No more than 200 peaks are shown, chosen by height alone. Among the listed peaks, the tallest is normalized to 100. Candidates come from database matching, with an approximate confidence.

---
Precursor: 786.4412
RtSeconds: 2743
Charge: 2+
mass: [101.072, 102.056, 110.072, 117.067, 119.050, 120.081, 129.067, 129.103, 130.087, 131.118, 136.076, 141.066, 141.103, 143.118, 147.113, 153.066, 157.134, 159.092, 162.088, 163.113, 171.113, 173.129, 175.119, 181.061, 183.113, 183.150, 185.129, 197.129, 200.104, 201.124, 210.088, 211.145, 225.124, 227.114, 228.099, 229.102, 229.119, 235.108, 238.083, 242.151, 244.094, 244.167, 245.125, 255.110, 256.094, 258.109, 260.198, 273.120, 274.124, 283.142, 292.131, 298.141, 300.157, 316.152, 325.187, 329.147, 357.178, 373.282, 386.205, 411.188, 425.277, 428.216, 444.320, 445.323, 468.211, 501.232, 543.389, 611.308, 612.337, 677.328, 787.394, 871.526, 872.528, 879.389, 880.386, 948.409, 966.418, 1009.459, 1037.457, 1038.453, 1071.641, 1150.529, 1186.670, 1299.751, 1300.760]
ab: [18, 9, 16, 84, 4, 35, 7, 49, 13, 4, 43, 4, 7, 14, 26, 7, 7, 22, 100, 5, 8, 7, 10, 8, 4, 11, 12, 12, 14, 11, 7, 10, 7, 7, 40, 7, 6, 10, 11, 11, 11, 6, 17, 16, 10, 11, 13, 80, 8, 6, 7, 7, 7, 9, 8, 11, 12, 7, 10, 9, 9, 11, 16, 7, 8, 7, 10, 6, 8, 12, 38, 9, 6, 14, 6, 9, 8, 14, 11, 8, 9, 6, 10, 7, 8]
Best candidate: (cam)-SQLDSLAQEVALLK (70%)
Neutral mass: 1570.868 Da
Annotation:
| m/z | ion |
|---|---|
| 147.113 | y1 |
| 260.198 | y2 |
| 373.282 | y3 |
| 444.320 | y4 |
| 543.389 | y5 |
| 871.526 | y8 |
| 1071.641 | y10 |
| 1186.670 | y11 |
| 1299.751 | y12 |
| 273.120 | b2 |
| 386.205 | b3 |
| 501.232 | b4 |
| 129.103 | y1-H2O |
| 130.087 | y1-NH3 |
| 255.110 | b2-H2O |
| 256.094 | b2-NH3 |
| 117.067 | a1 |
| 245.125 | a2 |
| 298.141 | int. LDS-H2O |
| 300.157 | int. EVA |
| 316.152 | int. LDS |
| 329.147 | int. AQE |
| 357.178 | int. QLD |
| 428.216 | int. AQEV |
| 101.072 | Q immonium |
| 102.056 | E immonium |
| 274.124 | b2 isotope |
| 445.323 | y4 isotope |
| 872.528 | y8 isotope |
| 1300.760 | y12 isotope |

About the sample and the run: The sample analysed here came from Equus caballus. Proteins were proteolysed with trypsin. The data come from Q Exactive.